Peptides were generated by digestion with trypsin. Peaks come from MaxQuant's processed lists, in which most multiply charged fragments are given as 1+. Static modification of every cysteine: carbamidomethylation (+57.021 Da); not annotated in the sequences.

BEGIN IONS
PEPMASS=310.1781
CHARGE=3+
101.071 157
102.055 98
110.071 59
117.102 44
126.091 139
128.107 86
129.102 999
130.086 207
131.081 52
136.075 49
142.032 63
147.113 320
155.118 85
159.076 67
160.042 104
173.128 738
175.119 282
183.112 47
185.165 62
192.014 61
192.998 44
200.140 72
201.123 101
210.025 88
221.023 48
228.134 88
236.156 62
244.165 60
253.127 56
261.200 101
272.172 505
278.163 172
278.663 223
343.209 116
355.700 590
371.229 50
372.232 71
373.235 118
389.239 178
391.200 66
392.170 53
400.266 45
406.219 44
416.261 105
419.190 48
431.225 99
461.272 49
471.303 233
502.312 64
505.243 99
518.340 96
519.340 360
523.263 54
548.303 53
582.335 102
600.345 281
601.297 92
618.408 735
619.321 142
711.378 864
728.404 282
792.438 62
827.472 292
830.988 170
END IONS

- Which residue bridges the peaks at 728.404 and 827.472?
  Between the peaks lies a gap of 99.068, matching valine (V), for which the residue mass is 99.068.

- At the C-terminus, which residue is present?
  R = arginine.

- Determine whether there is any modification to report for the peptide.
  No, nothing to report.

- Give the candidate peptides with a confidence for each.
  #1 TVQEAKPR [99%]

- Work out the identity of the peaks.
  101.071 imm Q, 102.055 imm E, 173.128 a2+, 175.119 y1+, 183.112 b2-H2O+, 200.140 int(AK), 201.123 b2+, 228.134 int(VQ), 236.156 y4++, 272.172 y2+, 355.700 y6-H2O++, 400.266 y3+, 471.303 y4+, 582.335 y5-H2O+, 600.345 y5+, 711.378 y6-NH3+, 728.404 y6+, 827.472 y7+

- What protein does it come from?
  Nucleolin 1 isoform X1 (LOC104227888, A0A1U7WV45, Nicotiana sylvestris), residues 540 to 547 (not unique: other genes encoding it, 3).

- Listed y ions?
  y1, y2, y3, y4, y5, y6 and y7.

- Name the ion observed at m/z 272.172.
  m/z 272.172 is identified as y2+, representing the last 2 residues (PR), charge 1+.